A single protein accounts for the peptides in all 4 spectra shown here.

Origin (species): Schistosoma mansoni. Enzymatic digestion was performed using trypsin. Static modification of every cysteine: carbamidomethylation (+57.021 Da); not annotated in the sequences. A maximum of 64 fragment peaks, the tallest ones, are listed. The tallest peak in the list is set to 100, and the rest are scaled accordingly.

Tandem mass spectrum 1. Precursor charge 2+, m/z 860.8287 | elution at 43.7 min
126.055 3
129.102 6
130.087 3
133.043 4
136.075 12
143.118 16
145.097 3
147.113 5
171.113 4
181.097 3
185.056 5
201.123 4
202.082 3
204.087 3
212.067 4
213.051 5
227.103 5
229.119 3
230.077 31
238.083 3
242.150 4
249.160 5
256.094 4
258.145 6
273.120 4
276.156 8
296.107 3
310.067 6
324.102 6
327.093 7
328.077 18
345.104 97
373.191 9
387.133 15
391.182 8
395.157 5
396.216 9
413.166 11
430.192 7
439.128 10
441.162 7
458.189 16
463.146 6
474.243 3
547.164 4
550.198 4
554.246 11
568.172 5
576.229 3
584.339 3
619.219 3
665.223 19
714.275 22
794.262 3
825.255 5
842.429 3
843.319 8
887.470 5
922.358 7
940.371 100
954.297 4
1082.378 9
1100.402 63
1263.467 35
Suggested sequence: DNDLYCPECYDEK [high]
Peak identities: 129.102 y1-H2O | 130.087 y1-NH3 | 133.043 imm. C(cam) | 136.075 imm. Y | 147.113 y1 | 201.123 DL-CO internal | 202.082 a2 | 212.067 b2-H2O | 213.051 b2-NH3 | 227.103 PE internal | 229.119 DL internal | 230.077 b2 | 258.145 y2-H2O | 276.156 y2 | 296.107 YC-CO internal | 324.102 YC internal | 327.093 b3-H2O | 328.077 b3-NH3 | 345.104 b3 | 387.133 CPE internal | 391.182 y3 | 430.192 a4 | 439.128 CYD internal | 441.162 b4-NH3 | 458.189 b4 | 547.164 CPEC internal | 550.198 YCPE internal | 554.246 y4 | 568.172 ECYD internal | 665.223 PECYD internal | 714.275 y5 | 794.262 PECYDE internal | 843.319 y6 | 922.358 y7-H2O | 940.371 y7 | 1100.402 y8 | 1263.467 y9

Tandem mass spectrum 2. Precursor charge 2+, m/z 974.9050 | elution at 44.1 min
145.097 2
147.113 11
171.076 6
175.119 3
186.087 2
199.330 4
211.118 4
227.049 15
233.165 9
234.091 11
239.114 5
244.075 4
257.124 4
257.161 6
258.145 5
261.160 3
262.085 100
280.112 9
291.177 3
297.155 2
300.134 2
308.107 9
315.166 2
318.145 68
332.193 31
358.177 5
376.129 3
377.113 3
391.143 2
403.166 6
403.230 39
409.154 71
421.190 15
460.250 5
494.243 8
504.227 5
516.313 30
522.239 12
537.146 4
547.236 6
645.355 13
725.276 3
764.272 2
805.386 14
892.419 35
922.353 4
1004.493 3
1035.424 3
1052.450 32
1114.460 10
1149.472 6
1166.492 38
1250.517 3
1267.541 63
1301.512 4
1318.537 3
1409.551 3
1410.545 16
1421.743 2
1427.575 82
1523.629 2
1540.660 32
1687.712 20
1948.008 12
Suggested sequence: TCFLCTNCSCELAGQK [high]
Peak identities: 147.113 y1 | 186.087 GQ internal | 233.165 FL-CO internal | 234.091 a2 | 244.075 b2-H2O | 257.124 AGQ internal | 257.161 y2-H2O | 258.145 y2-NH3 | 261.160 FL internal | 262.085 b2 | 280.112 CF-CO internal | 308.107 CF internal | 315.166 y3-NH3 | 332.193 y3 | 376.129 CTN internal | 377.113 SCE internal | 391.143 b3-H2O | 403.166 CEL internal | 403.230 y4 | 409.154 b3 | 421.190 CFL internal | 494.243 a4 | 504.227 b4-H2O | 516.313 y5 | 522.239 b4 | 537.146 CSCE internal | 645.355 y6 | 805.386 y7 | 892.419 y8 | 1035.424 y9-NH3 | 1052.450 y9 | 1149.472 y10-NH3 | 1166.492 y10 | 1250.517 y11-NH3 | 1267.541 y11 | 1409.551 y12-H2O | 1410.545 y12-NH3 | 1427.575 y12 | 1523.629 y13-NH3 | 1540.660 y13 | 1687.712 y14

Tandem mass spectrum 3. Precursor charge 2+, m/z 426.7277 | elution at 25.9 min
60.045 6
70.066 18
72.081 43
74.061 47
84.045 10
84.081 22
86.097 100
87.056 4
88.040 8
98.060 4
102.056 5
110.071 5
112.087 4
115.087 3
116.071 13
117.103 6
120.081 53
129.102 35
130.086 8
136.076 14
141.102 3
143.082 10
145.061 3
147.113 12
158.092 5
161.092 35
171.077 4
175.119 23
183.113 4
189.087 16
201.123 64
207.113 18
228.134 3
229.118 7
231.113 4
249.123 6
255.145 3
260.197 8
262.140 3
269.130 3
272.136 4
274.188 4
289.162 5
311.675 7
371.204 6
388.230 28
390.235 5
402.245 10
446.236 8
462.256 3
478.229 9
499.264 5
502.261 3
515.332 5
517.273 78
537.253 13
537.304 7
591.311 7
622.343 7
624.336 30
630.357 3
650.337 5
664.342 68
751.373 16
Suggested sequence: DLSFKDK [high]
Peak identities: 60.045 imm. S | 84.081 imm. K-NH3 | 86.097 imm. L/I | 88.040 a1 | 120.081 imm. F | 129.102 y1-H2O | 130.086 y1-NH3 | 147.113 y1 | 201.123 a2 | 229.118 b2 | 262.140 y2 | 390.235 y3 | 478.229 SFKD internal | 537.304 y4 | 591.311 b5 | 624.336 y5
Likely co-fragmented peptide: TSFENVR/2 at m/z 426.71, with 175.119 y1 | 189.087 b2 | 274.188 y2 | 388.230 y3 | 517.273 y4 | 664.342 y5 | 751.373 y6

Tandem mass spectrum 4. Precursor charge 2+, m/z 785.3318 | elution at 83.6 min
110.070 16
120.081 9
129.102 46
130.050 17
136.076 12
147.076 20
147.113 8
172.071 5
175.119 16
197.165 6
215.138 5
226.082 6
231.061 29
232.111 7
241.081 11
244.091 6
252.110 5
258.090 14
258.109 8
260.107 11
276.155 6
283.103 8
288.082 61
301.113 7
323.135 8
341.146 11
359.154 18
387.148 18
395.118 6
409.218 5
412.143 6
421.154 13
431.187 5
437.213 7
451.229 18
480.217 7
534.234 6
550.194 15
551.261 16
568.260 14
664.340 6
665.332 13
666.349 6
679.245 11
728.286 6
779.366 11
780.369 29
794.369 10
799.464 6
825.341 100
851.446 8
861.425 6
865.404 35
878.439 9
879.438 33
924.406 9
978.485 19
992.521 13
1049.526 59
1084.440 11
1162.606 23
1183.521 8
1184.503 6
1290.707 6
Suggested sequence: DDGVVCVPCYEEK [high]
Peak identities: 129.102 y1-H2O | 136.076 imm. Y | 147.113 y1 | 231.061 b2 | 276.155 y2 | 288.082 b3 | 359.154 a4 | 387.148 b4 | 421.154 PCY internal | 550.194 PCYE internal | 568.260 y4 | 728.286 y5 | 825.341 y6 | 924.406 y7 | 1084.440 y8 | 1183.521 y9

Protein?
Putative four and A half lim domains (A0A3Q0KNU4).

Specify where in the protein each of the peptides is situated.
DLSFKDK (61-67), DNDLYCPECYDEK (92-104), DDGVVCVPCYEEK (153-165), TCFLCTNCSCELAGQK (192-207).

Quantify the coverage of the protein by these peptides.
49/285 residues (17%).